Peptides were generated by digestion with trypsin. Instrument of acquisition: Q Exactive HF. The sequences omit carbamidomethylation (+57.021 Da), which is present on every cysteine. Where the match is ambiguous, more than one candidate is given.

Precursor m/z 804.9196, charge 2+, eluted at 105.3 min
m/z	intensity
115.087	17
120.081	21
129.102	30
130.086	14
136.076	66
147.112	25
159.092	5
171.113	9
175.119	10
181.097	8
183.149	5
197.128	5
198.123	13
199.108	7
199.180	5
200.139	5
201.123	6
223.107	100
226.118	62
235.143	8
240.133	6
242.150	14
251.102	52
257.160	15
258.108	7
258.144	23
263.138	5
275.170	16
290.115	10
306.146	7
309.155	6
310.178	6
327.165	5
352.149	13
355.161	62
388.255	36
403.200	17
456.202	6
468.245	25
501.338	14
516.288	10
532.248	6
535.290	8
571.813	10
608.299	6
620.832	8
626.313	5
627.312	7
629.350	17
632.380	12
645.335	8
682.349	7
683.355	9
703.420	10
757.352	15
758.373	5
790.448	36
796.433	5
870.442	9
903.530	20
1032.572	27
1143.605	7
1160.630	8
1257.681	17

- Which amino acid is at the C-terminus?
  The residue is lysine (K).

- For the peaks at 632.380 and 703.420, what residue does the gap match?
  The spacing comes out at 71.040. That corresponds to alanine (A), residue mass 71.037.

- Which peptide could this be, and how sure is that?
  {"SYTPQEISAMILQK": 0.99}

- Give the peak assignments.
  223.107 = a2, 136.076 = immonium Y, 226.118 = PQ internal, 355.161 = PQE internal, 251.102 = b2, 790.448 = y7, 388.255 = y3, 129.102 = y1-H2O, 1032.572 = y9, 468.245 = PQEI internal, 147.112 = y1, 258.144 = y2-NH3, 903.530 = y8, 403.200 = ISAM internal, 1257.681 = y11, 629.350 = y11²⁺, 275.170 = y2, 257.160 = y2-H2O, 501.338 = y4, 130.086 = y1-NH3, 242.150 = LQ internal, 352.149 = b3, 198.123 = PQ-CO internal, 632.380 = y5, 290.115 = SAM internal, 703.420 = y6, 571.813 = y10-H2O²⁺, 171.113 = TP-CO internal, 1160.630 = y10, 181.097 = TP-H2O internal, 620.832 = y11-NH3²⁺, 199.108 = TP internal, 1143.605 = y10-NH3, 258.108 = QE internal, 201.123 = IS internal, 309.155 = TPQ-H2O internal, 626.313 = PQEISA internal, 327.165 = TPQ internal